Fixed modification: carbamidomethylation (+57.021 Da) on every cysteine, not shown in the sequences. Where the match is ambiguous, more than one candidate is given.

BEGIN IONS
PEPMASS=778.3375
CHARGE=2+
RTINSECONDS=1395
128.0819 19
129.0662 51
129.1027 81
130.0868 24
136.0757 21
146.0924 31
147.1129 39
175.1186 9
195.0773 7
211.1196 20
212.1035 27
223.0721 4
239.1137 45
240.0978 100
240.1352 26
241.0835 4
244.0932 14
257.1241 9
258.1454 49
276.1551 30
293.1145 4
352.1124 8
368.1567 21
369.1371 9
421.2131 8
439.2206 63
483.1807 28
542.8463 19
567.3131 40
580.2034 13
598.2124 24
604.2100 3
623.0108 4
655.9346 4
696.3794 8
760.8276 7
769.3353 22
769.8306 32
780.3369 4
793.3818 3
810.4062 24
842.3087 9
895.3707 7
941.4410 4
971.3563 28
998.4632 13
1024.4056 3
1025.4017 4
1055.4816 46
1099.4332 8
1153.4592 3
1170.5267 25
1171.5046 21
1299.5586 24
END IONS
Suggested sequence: QQEDGGMNEKYEK
Certainty: high
Formula: C63H98N18O26S | Error: -1.0 ppm | Observed mass: 1554.660 Da
Assignments:
129.1027,y1-H2O
130.0868,y1-NH3
136.0757,imm. Y
147.1129,y1
239.1137,b2-H2O
240.0978,b2-NH3
244.0932,int. NE
257.1241,b2
258.1454,y2-H2O
276.1551,y2
293.1145,int. YE
368.1567,b3-H2O
369.1371,b3-NH3
421.2131,y3-H2O
439.2206,y3
483.1807,b4-H2O
567.3131,y4
598.2124,b6-NH3
769.3353,prec-H2O++
769.8306,prec-NH3++
793.3818,y6-NH3
810.4062,y6
842.3087,b8-H2O
941.4410,y7
971.3563,b9-H2O
998.4632,y8
1055.4816,y9
1099.4332,b10-H2O
1170.5267,y10
1299.5586,y11

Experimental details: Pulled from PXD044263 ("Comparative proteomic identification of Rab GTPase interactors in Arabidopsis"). Source species: Arabidopsis thaliana. Experimental condition: strain: Col-0; material: roots; treatment: naphthyl acetic acid; dose: 5 µM; time: 3 days after treatment (17 days growth); medium: 0.3x Murashige and Skoog, 1% sucrose, liquid; extract: anti-GFP co-immunoprecipitation of crosslinked microsomes. The peptides come from proteins digested with trypsin. Instrument = Q Exactive.